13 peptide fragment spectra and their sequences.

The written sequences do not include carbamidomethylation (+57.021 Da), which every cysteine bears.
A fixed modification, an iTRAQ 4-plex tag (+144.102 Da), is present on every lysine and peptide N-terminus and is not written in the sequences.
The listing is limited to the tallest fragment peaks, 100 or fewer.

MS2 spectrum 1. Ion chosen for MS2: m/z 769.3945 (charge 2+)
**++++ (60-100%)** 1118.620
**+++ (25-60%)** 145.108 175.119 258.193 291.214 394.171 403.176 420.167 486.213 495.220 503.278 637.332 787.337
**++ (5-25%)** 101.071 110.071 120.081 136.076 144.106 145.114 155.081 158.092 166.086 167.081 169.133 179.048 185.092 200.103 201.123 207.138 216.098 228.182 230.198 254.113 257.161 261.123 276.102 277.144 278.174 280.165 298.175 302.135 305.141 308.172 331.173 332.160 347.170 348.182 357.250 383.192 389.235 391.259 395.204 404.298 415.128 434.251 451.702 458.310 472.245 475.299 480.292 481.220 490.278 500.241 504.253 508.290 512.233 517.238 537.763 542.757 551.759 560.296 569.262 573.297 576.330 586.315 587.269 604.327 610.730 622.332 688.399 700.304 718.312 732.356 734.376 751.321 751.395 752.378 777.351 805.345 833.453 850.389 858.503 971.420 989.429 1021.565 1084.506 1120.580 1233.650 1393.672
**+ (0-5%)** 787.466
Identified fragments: y1 = 175.12, y4 = 458.31, y6 = 688.40, y7 = 787.47, y8 = 858.50, y9 = 1021.57, y10 = 1118.62, y11 = 1233.65, b1 = 305.14, b2 = 420.17, b5 = 751.32, b6 = 850.39, y1-NH3 = 158.09, y2-NH3 = 257.16, a1 = 277.14, int TEA = 302.14, int PYA = 332.16, Imm-Y = 136.08, cleaved tag = 145.11
Putative IDs:
#1 CDPYAVTEAIVR (confidence 99%)
Chemical formula: C64[13C]3H108N17[15N]O21S
Mass error: +1.1 ppm
Termini: one end was not made by the enzyme
Order taken from the database: T7-E8, A9-V11

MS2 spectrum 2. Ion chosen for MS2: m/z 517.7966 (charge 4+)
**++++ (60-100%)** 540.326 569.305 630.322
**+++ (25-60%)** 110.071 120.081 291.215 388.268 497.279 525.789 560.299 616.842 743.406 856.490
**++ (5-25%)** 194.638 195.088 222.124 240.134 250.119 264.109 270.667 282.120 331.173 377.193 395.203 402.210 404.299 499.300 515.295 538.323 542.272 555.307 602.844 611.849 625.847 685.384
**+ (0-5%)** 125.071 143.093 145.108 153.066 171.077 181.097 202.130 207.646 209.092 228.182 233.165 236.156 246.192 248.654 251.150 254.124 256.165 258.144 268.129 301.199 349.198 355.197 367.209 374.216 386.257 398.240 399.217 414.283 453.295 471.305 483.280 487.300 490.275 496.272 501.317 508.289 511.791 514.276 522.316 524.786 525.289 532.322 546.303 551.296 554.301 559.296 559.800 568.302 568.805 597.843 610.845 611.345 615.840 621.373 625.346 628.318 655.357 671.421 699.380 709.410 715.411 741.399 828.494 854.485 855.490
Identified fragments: y1 = 291.22, y2 = 388.27, y2(2+) = 194.64, y3 = 471.31, y3(2+) = 236.16, y5 = 671.42, y9(2+) = 538.32, b1 = 202.13, b2 = 331.17, b3 = 402.21, b4 = 515.30, b5 = 630.32, b6 = 743.41, b7 = 856.49, b8(2+) = 497.28, b9(2+) = 525.79, b10(2+) = 569.31, b11(2+) = 625.85, b12(2+) = 699.38, y3-H2O = 453.30, y4-H2O = 540.33, y4-H2O(2+) = 270.67, y10-H2O(2+) = 597.84, b10-H2O(2+) = 560.30, b11-H2O(2+) = 616.84, a3 = 374.22, a4 = 487.30, a6 = 715.41, a7 = 828.49, int ST(-18.01)-H2O = 153.07, int ST(-18.01) = 171.08, int T(-18.01)P = 181.10, int HG = 195.09, int GSL-H2O = 240.13, int ST(-18.01)P-H2O = 250.12, int LH = 251.15, int GSL = 258.14, int HGS-H2O = 264.11, int ST(-18.01)P = 268.13, int HGS = 282.12, int LHGS = 395.20, Imm-H = 110.07, Imm-F = 120.08, cleaved tag = 145.11
Putative IDs:
#1 GEALDLLHGSLFLST(-18.01)PK (confidence 90%)
Chemical formula: C90[13C]6H154N22[15N]2O26
Mass error: -1.7 ppm
Protein: L-lactate dehydrogenase C chain (Ldhc, P00342)
Order taken from the database: L13-S14

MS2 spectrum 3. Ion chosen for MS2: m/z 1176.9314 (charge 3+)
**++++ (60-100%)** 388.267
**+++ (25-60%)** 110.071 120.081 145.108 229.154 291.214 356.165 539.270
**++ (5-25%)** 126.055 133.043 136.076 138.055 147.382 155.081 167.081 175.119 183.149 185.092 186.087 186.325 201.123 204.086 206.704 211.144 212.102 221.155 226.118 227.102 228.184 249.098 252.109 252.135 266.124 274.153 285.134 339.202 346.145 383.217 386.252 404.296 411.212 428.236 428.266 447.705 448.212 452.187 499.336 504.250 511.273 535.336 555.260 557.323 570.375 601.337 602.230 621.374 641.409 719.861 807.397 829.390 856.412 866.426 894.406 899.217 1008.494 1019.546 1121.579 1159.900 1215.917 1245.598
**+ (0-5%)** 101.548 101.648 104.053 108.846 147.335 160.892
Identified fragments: y1 = 291.21, y2 = 388.27, y3 = 535.34, b1 = 274.15, b2 = 411.21, b3 = 539.27, b6 = 894.41, b6(2+) = 447.71, b7(2+) = 504.25, a2 = 383.22, a3 = 511.27, int HNAE = 452.19, Imm-M = 104.05, Imm-H = 110.07, Imm-F = 120.08, cleaved tag = 145.11
Putative IDs:
#1 EHQPEEILFHNAEPSMGTVVDLDLFFPK with an M+1 precursor (confidence 85%)
#2 something unlisted (confidence 15%)
Chemical formula: C156[13C]6H243N37[15N]2O47S
Protein: Leucine rich repeat containing 37 (Lrrc37, A2A9H6)
Order taken from the database: P4-E6, L8-F25

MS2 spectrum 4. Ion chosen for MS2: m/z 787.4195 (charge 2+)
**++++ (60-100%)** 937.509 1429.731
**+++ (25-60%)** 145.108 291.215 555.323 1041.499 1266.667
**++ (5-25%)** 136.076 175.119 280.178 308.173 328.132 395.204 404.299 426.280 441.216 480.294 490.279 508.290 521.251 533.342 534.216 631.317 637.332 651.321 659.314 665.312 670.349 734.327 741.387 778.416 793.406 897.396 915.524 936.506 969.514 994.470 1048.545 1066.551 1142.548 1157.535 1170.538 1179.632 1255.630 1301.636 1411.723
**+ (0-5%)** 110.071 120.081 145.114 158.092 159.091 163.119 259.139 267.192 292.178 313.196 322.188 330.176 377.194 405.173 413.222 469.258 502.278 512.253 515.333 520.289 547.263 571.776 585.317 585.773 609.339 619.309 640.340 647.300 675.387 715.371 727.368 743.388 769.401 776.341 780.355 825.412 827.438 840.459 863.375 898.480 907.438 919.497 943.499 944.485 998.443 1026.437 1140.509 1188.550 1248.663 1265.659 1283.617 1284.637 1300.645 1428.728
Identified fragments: y1 = 291.22, y2 = 404.30, y3 = 533.34, y4 = 670.35, y5 = 741.39, y6 = 840.46, y7 = 937.51, y7(2+) = 469.26, y8 = 1066.55, y9 = 1179.63, y10 = 1266.67, b1 = 308.17, b2 = 395.20, b3 = 508.29, b4 = 637.33, b8 = 1041.50, b9 = 1170.54, b10 = 1283.62, y3-H2O = 515.33, y7-H2O = 919.50, y8-H2O = 1048.55, y10-H2O = 1248.66, b2-H2O = 377.19, b3-H2O = 490.28, a1 = 280.18, a3 = 480.29, a4 = 609.34, a9 = 1142.55, a10 = 1255.63, prec-H2O(2+) = 778.42, int PVAD(+21.98) = 405.17, int PVAD(+21.98)E = 534.22, int PVAD(+21.98)EL = 647.30, Imm-Y = 136.08, cleaved tag = 145.11
Putative IDs:
#1 YSLEPVADELK and a sodium ion in place of a proton (+21.982 Da), position not fixed by the fragments (confidence 90%)
Protein: Phosphoglycerate kinase 2 (Pgk2, P09041)

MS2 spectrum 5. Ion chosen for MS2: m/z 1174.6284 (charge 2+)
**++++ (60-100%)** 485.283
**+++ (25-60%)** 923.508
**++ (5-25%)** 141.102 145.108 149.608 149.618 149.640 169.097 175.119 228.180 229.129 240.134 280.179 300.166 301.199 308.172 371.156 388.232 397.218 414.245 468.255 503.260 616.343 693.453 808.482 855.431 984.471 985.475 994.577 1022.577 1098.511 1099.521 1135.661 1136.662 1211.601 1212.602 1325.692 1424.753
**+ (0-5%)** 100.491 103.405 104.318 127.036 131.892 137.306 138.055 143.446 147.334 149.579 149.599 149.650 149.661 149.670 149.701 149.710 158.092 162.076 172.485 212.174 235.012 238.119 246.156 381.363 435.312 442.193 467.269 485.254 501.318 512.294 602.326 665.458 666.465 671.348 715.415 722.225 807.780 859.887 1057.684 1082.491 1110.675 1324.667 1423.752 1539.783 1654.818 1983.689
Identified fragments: y1 = 175.12, y2 = 246.16, y4 = 414.25, y5 = 485.28, y7 = 671.35, y9 = 855.43, y10 = 984.47, y11 = 1098.51, y12 = 1211.60, y14 = 1423.75, b1 = 308.17, b3 = 693.45, b4 = 808.48, b5 = 923.51, b6 = 1022.58, b7 = 1135.66, y1-NH3 = 158.09, y2-NH3 = 229.13, y3-NH3 = 300.17, y4-NH3 = 397.22, y5-NH3 = 468.26, a1 = 280.18, a3 = 665.46, a6 = 994.58, int AP-CO = 141.10, int AP = 169.10, int APA = 240.13, int PSAD = 371.16, int KD = 388.23, int PSADA = 442.19, int IKD = 501.32, int KDD = 503.26, int KDDV = 602.33, int IKDD = 616.34, cleaved tag = 145.11, a3 13C = 666.47, y10 13C = 985.48, y11 13C = 1099.52, b7 13C = 1136.66, y12 13C = 1212.60, y14 13C = 1424.75
Putative IDs:
#1 YIKDDVILNEPSADAPAAR with an M+2 precursor (confidence 99%)
Chemical formula: C98[13C]6H168N26[15N]2O33
Protein: Integral membrane protein 2B (Itm2b, O89051)
Order taken from the database: I2-K3, P11-S12, A13-D14, P16-A17

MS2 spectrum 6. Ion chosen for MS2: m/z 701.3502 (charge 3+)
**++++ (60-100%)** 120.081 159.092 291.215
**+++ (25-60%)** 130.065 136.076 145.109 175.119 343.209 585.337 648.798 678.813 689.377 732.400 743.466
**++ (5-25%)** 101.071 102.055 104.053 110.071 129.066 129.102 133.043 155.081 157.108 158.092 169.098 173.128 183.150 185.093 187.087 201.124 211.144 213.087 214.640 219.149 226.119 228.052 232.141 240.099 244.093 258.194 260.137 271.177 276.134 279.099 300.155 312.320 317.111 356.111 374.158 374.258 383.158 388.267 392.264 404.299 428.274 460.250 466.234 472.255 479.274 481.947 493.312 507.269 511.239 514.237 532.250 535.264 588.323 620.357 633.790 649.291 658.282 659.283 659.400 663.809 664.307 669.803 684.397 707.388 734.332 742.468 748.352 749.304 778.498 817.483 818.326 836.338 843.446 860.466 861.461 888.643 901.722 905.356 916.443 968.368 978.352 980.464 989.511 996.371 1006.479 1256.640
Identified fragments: y1 = 175.12, y3 = 343.21, y4 = 472.26, y5 = 585.34, y6 = 732.40, y7 = 860.47, y8 = 989.51, b3 = 507.27, b4 = 620.36, b5 = 707.39, y1-H2O = 157.11, y1-NH3 = 158.09, y7-NH3 = 843.45, b5-H2O = 689.38, a3 = 479.27, int N(+0.98)GA = 244.09, Imm-Q = 101.07, Imm-E = 102.06, Imm-F = 120.08, Imm-Y = 136.08, cleaved tag = 145.11
Putative IDs:
#1 QSFLSYN(+0.98)GAEQFLEPAR (confidence 85%)
#2 QSFLSYNGAEQFLEPAR with an M+1 precursor (confidence 5%)
Either deamidation, or the instrument picked a heavier isotope.
Chemical formula: C92[13C]3H140N23[15N]O30
Mass error: +2.4 ppm
Protein: ATP-binding cassette sub-family B member 10, mitochondrial (Abcb10, Q9JI39)
Order taken from the database: Q1-F3, Y6-A9, P15-A16

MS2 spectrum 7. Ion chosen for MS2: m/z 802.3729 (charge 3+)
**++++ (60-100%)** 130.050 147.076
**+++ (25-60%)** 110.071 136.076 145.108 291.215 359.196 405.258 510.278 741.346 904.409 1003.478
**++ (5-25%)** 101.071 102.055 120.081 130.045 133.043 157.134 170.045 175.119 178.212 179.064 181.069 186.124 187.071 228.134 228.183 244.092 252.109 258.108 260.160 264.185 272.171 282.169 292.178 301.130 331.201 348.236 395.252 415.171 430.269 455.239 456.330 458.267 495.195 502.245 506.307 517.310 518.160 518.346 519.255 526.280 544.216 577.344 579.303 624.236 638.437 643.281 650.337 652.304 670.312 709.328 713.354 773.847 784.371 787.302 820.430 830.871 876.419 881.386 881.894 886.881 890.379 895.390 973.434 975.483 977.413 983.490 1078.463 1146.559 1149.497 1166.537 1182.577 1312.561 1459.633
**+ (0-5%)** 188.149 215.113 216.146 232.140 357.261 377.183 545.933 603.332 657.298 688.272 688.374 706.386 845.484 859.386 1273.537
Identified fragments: y1 = 147.08, y2 = 260.16, y3 = 331.20, b1 = 282.17, b2 = 395.25, b3 = 510.28, b4 = 670.31, b5 = 741.35, b6 = 904.41, b7 = 1003.48, b7(2+) = 502.25, b8 = 1166.54, b9(2+) = 652.30, b10(2+) = 709.33, b11(2+) = 773.85, b12(2+) = 830.87, b13(2+) = 895.39, b15(2+) = 973.43, y1-NH3 = 130.05, y15-H2O(2+) = 859.39, b13-NH3(2+) = 886.88, a5 = 713.35, a6 = 876.42, a7 = 975.48, int GE = 187.07, int NE = 244.09, int HN = 252.11, int GEA = 258.11, int YH = 301.13, int YHN = 415.17, int HNEN = 495.20, int YHNE = 544.22, Imm-Q = 101.07, Imm-E = 102.06, Imm-H = 110.07, Imm-C(cam) = 133.04, Imm-Y = 136.08, cleaved tag = 145.11
Putative IDs:
#1 HIDCAYVYHNENEVGEAIQ (confidence 99%)
Chemical formula: C101[13C]3H153N28[15N]O35S
Mass error: +3.9 ppm
Protein: Aldo-keto reductase family 1 member B7 (Akr1b7, P21300)
Termini: one end was not made by the enzyme
Order taken from the database: V14-G15

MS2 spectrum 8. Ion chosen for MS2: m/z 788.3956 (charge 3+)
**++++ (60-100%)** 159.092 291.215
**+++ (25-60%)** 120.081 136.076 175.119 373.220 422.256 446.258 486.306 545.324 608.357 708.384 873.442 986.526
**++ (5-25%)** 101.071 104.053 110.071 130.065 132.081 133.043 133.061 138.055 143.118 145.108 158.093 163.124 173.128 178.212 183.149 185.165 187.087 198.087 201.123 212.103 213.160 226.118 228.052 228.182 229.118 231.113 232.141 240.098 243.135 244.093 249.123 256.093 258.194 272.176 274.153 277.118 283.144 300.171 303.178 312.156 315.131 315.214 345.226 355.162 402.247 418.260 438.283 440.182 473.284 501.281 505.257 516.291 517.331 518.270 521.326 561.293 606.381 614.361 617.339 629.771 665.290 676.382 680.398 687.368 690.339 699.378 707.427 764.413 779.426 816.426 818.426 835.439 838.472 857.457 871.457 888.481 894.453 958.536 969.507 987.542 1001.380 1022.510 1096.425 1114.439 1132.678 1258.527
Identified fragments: y1 = 291.22, y2 = 422.26, y3 = 521.33, y4 = 608.36, y5 = 707.43, y6 = 838.47, y7 = 969.51, b2 = 315.21, b3 = 446.26, b4 = 545.32, b5 = 708.38, b6 = 779.43, b7 = 894.45, b8 = 1022.51, a3 = 418.26, a4 = 517.33, a5 = 680.40, int AN(+0.98)Q = 315.13, Imm-Q = 101.07, Imm-M = 104.05, Imm-Y = 136.08, cleaved tag = 145.11
Putative IDs:
#1 GLMVYAN(+0.98)QVASDMMVSVMK (confidence 99%)
Chemical formula: C96[13C]6H171N23[15N]2O30S4
Mass error: +0.0 ppm
Order taken from the database: G1-L2, V9-D12

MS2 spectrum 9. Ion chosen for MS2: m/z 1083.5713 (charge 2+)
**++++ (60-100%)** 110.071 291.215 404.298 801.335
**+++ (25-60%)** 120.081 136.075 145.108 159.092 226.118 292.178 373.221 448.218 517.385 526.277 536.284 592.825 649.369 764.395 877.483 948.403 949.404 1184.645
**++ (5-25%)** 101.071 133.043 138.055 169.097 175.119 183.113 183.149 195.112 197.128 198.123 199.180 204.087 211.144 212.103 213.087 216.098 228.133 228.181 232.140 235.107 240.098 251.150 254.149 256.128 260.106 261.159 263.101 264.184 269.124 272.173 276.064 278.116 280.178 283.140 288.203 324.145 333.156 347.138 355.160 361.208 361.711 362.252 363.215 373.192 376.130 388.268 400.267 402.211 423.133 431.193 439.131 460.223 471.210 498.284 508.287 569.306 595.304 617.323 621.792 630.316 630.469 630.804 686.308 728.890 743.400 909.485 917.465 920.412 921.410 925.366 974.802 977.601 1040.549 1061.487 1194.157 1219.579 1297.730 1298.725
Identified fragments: y1 = 291.22, y2 = 404.30, y3 = 517.39, y4 = 630.47, b1 = 292.18, b2 = 363.22, b3 = 526.28, b4 = 686.31, b5 = 801.34, b6 = 948.40, b7 = 1061.49, a1 = 264.18, a3 = 498.28, a6 = 920.41, int SCV = 347.14, int CVL = 373.19, int QSC = 376.13, int CDF = 423.13, int YCD = 439.13, int SCVL = 460.22, Imm-Q = 101.07, Imm-F = 120.08, Imm-C(cam) = 133.04, Imm-Y = 136.08, cleaved tag = 145.11, a6 13C = 921.41, b6 13C = 949.40
Putative IDs:
#1 FAYCDFIQSCVLLLK with an M+1 precursor (confidence 98%)
Chemical formula: C95[13C]6H157N21[15N]2O25S2
Protein: EF-hand calcium-binding domain-containing protein 6 (Efcab6, Q6P1E8)
Order taken from the database: Q8-V11

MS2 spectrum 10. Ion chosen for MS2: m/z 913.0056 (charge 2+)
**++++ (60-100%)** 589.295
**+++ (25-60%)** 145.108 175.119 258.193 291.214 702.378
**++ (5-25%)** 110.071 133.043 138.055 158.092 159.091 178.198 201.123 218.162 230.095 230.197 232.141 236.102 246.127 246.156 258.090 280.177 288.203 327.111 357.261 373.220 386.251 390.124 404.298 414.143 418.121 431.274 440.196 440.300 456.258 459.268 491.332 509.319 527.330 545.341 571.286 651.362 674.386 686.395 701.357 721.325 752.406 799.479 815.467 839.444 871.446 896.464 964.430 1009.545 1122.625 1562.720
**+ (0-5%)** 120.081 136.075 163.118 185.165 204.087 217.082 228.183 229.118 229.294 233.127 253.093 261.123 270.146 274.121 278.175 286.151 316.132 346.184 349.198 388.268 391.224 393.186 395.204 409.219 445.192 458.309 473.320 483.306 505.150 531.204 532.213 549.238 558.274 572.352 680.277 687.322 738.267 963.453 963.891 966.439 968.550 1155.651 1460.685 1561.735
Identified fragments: y1 = 291.21, y2 = 404.30, y3 = 491.33, y4 = 651.36, y5 = 752.41, y6 = 839.44, y7 = 896.46, y8 = 1009.55, y9 = 1122.63, b1 = 258.19, b2 = 373.22, b4 = 589.30, b5 = 702.38, b6 = 815.47, y3-H2O = 473.32, b3-H2O = 456.26, b4-H2O = 571.29, a1 = 230.20, a5 = 674.39, int SL = 201.12, int DT = 217.08, int DI = 229.12, int DTDI = 445.19, Imm-C(cam) = 133.04, cleaved tag = 145.11
Putative IDs:
#1 LDTDILLGSTCSLK with an M+1 precursor (confidence 99%)
Chemical formula: C73[13C]6H138N18[15N]2O26S
Protein: Glycerol-3-phosphate phosphatase (Pgp, Q8CHP8)
Order taken from the database: T3-D4

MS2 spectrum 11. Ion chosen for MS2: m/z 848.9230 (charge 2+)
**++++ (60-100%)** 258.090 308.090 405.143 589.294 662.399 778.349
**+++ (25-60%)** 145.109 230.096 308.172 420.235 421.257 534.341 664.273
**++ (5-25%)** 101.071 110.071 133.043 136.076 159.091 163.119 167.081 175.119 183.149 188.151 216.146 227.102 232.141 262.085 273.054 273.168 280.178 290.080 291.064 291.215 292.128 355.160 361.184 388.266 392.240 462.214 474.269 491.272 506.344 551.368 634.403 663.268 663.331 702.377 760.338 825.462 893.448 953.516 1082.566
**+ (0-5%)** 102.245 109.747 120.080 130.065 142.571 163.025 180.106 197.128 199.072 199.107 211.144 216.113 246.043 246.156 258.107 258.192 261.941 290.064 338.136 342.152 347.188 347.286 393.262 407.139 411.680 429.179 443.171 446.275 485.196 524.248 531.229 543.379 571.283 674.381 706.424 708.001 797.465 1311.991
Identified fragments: y2 = 308.09, y3 = 405.14, b1 = 308.17, b2 = 421.26, b3 = 534.34, b4 = 662.40, b5 = 825.46, b6 = 953.52, b7 = 1082.57, y2-H2O = 290.08, a1 = 280.18, a2 = 393.26, a3 = 506.34, a4 = 634.40, a5 = 797.47, int QEP = 355.16, Imm-Q = 101.07, Imm-C(cam) = 133.04, Imm-Y = 136.08, cleaved tag = 145.11
Putative IDs:
#1 YLLQYQEPIPCE (confidence 99%)
Chemical formula: C75[13C]3H117N16[15N]O23S
Mass error: +0.9 ppm
Protein: Proteasome subunit alpha type-4 (Psma4, Q9R1P0)
Termini: one end was not made by the enzyme
Order taken from the database: P8-I9, C11-E12

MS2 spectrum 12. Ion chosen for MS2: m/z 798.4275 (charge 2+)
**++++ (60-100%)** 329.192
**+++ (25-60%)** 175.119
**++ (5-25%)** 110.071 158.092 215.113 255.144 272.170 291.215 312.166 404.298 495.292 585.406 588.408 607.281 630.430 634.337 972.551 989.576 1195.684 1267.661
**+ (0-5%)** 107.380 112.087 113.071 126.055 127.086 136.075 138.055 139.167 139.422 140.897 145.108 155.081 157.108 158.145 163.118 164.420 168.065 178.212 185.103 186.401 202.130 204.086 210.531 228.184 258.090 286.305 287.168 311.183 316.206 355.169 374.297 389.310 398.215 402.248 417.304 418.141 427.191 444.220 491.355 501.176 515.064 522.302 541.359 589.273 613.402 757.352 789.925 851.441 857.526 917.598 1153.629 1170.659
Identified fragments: y1 = 175.12, y2 = 272.17, y3 = 329.19, y4 = 444.22, y5 = 607.28, b1 = 417.30, b3 = 630.43, b6 = 989.58, b6(2+) = 495.29, b8 = 1267.66, b8(2+) = 634.34, y1-H2O = 157.11, y1-NH3 = 158.09, y2-NH3 = 255.14, y3-H2O = 311.18, y3-NH3 = 312.17, y4-NH3 = 427.19, b3-NH3 = 613.40, b5-NH3 = 857.53, b6-NH3 = 972.55, a1 = 389.31, prec-NH3(2+) = 789.93, int GP-CO = 127.09, int GP = 155.08, Imm-R-NH3 = 112.09, Imm-Y = 136.08, cleaved tag = 145.11
Putative IDs:
#1 KGRPFDYN(+0.98)GPR (confidence 99%)
Chemical formula: C66[13C]6H110N20[15N]2O19
Mass error: -3.5 ppm
Protein: Protein disulfide-isomerase A4 (Pdia4, P08003)
Order taken from the database: G2-R3, P4-D6

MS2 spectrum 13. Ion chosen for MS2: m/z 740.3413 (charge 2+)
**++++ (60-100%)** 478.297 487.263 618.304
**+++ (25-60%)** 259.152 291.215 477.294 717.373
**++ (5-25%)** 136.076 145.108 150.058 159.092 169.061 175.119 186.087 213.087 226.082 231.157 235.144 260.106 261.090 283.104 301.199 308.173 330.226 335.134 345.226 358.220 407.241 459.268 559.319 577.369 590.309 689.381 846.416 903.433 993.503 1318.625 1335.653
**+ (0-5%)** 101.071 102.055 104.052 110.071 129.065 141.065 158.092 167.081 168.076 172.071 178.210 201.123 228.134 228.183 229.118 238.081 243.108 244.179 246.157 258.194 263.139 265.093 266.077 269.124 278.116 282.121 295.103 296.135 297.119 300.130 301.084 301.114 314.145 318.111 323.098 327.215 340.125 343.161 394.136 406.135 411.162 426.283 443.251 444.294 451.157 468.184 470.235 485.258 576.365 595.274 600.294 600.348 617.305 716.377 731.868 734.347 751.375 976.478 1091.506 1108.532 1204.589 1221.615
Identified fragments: y1 = 150.06, y2 = 278.12, y3 = 335.13, b1 = 259.15, b2 = 358.22, b3 = 487.26, b4 = 618.30, b5 = 717.37, b6 = 846.42, b7 = 903.43, y2-H2O = 260.11, y2-NH3 = 261.09, y3-NH3 = 318.11, b3-NH3 = 470.24, b4-H2O = 600.29, a1 = 231.16, a2 = 330.23, a3 = 459.27, a4 = 590.31, a5 = 689.38, int EGN-H2O = 283.10, int GNQ = 300.13, int EGN = 301.11, int QGQ = 314.15, Imm-Q = 101.07, Imm-E = 102.06, Imm-M = 104.05, cleaved tag = 145.11
Putative IDs:
#1 NVEMVEGNQGQM (confidence 99%)
Chemical formula: C56[13C]3H98N17[15N]O22S2
Mass error: +4.4 ppm
Protein: Hexokinase-1 (Hk1, P17710)
Termini: one end was not made by the enzyme
Order taken from the database: N8-Q9

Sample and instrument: Taxonomy: Mus musculus. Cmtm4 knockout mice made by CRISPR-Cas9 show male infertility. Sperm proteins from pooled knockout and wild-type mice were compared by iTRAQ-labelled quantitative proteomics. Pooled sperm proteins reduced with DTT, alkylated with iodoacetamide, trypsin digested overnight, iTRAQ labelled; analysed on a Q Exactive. Conditions of this sample: material: sperm; itraq mix: Cmtm4 knockout and wild type. The protease used was trypsin. The instrument in this experiment was Q Exactive.